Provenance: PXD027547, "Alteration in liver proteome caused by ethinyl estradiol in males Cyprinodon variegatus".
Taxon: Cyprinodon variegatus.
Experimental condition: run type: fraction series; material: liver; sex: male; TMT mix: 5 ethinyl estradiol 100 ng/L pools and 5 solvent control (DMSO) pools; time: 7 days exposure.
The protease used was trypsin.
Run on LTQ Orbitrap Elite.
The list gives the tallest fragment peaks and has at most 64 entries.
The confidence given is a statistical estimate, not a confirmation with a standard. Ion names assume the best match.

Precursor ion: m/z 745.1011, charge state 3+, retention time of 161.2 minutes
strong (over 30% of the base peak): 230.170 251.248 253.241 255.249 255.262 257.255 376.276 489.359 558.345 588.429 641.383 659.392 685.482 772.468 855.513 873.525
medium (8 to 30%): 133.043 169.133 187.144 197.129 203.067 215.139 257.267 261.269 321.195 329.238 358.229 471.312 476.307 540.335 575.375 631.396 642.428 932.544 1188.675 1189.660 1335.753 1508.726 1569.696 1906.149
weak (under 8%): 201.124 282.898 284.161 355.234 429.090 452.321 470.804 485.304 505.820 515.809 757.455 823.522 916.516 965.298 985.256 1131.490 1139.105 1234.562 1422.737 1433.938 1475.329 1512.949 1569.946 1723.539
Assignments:
ion	m/z
y1 +K(+229.16)	376.276
y2 +I	489.359
y3 +V	588.429
y4 +P	685.482
y6 +C(+57.02)S	932.544
b2 +(+229.16)-GA	358.229
b3 +L	471.312
b4 +S	558.345
b5 +T	659.392
b7 +LT	873.525
b10 +LSD	1188.675
b4-H2O	540.335
b5-H2O	641.383
b7-H2O	855.513
a5	631.396
int PV-CO	169.133
int TL-CO	187.144
int PV	197.129
int LS	201.124
int SD	203.067
int TL	215.139
int SPV	284.161
imm(C(cam))	133.043
whole tag	230.170
Best candidate: (+229.16)-GALSTLTLSDLC(+57.02)SPVIK(+229.16)
Confidence in the match: near certain
Alternatives: n/a
Elemental formula: C93[13C]8H175N21[15N]2O30S
Theoretical neutral mass: 2232.2805 Da
Observed mass: 2232.281 Da